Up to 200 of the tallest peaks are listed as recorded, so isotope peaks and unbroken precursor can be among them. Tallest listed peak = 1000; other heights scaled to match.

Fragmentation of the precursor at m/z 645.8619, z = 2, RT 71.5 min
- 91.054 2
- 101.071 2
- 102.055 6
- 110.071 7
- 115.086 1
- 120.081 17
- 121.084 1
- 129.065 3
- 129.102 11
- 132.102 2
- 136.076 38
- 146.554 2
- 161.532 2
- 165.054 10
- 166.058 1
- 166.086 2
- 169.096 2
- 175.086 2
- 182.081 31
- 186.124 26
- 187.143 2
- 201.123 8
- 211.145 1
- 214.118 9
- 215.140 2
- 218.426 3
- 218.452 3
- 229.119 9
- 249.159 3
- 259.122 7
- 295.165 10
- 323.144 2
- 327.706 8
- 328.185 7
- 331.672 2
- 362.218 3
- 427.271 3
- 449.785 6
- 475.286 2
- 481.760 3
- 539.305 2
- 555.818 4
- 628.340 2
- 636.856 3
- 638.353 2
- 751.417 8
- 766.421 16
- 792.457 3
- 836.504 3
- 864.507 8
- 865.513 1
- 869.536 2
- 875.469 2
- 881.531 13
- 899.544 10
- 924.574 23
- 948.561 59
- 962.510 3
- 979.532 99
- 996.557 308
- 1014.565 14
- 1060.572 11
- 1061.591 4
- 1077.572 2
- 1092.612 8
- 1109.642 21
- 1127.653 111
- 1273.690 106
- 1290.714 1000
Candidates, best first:
- NVERRILDLY - 90%
PTMs: none | Elemental formula: C57H95N17O17 | Explained intensity: 79% | Bonds covered: 7 of 9 | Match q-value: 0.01
Fragment ions:
parent: 1290.714
b8: 996.557
b8-NH3: 979.532
y7: 948.561
immonium Y: 136.076
y1: 182.081
a2: 186.124
b9: 1109.642
b7: 881.531
y8-NH3: 1060.572
y2: 295.165
b2: 214.118
b9-NH3: 1092.612
b7-NH3: 864.507
b6-NH3: 751.417
b5^2+: 328.185
immonium E: 102.055
y6: 792.457
parent-H2O^2+: 636.856
y8^2+: 539.305
b7-NH3 M+1: 865.513

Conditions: The sample originates from Homo sapiens. Experimental condition: extract: MHC class I immunoprecipitated peptides. Enzyme field: none; sample not digested. MS/MS acquired on orbitrap.